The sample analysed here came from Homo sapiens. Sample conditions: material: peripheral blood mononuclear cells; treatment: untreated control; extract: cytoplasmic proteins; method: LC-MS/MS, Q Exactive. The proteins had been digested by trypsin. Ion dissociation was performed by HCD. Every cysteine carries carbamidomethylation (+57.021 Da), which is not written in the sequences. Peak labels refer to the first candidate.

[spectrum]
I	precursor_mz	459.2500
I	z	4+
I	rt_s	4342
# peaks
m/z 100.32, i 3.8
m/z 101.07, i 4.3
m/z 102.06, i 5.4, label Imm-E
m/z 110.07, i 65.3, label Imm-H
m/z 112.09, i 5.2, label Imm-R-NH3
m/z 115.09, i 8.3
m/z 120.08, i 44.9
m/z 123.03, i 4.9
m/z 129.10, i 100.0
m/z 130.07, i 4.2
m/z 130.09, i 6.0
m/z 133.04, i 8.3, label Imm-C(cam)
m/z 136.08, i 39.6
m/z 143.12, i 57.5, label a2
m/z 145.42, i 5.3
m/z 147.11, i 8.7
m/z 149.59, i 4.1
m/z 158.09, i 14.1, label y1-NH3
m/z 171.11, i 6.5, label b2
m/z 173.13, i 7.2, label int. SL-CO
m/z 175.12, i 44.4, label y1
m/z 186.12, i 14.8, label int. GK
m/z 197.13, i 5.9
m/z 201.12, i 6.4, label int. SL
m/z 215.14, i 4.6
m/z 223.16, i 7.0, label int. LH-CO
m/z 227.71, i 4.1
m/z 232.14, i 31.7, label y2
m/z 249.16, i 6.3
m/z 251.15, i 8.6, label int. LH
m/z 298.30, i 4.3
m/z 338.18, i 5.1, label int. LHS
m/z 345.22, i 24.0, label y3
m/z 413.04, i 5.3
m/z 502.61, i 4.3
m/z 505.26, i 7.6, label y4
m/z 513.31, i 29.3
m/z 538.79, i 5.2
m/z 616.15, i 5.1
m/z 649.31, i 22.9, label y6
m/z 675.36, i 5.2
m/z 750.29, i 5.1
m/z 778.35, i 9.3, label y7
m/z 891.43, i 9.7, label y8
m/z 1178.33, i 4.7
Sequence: GLGKLHSLHLEGSCLGR (0.99)
Molecular formula: C78H132N26O23S | Share of listed intensity explained: 53% | Order not fixed by the main ion series: G1-L2, G3-H9, G12-S13